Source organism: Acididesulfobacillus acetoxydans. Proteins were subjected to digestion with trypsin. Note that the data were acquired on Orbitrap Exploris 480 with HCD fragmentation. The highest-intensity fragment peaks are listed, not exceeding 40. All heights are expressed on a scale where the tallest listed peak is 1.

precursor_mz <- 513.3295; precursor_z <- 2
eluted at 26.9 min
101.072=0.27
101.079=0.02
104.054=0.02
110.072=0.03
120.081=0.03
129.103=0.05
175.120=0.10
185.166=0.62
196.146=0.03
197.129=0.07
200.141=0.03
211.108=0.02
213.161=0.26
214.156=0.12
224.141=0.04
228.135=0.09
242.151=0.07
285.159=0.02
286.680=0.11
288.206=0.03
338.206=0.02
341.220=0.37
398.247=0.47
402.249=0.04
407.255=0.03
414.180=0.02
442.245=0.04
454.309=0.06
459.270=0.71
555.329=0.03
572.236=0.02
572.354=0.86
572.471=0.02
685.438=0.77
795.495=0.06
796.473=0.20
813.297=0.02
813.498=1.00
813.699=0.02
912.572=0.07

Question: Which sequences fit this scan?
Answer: LVQILGNLR
Estimated confidence: 0.99

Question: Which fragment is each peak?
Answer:
101.07: Q immonium
175.12: y1
185.17: a2
200.14: int. VQ-CO
213.16: b2
214.16: int. QI-CO
228.14: int. VQ
242.15: int. QI
285.16: int. LGN
286.68: y5²⁺
288.21: y2
341.22: b3
402.25: y3
407.26: y7²⁺
442.25: y4-NH3
454.31: b4
459.27: y4
555.33: y5-NH3
572.35: y5
685.44: y6
796.47: y7-NH3
813.50: y7
912.57: y8

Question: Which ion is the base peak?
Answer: You are looking at y7 at m/z 813.498, which corresponds to the last 7 residues (QILGNLR), charge 1+.

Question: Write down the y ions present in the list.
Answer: y1, y2, y3, y4, y5, y6, y7 and y8.

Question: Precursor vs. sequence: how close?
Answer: Referenced to the computed m/z of 513.3269, the error is +5.0 ppm.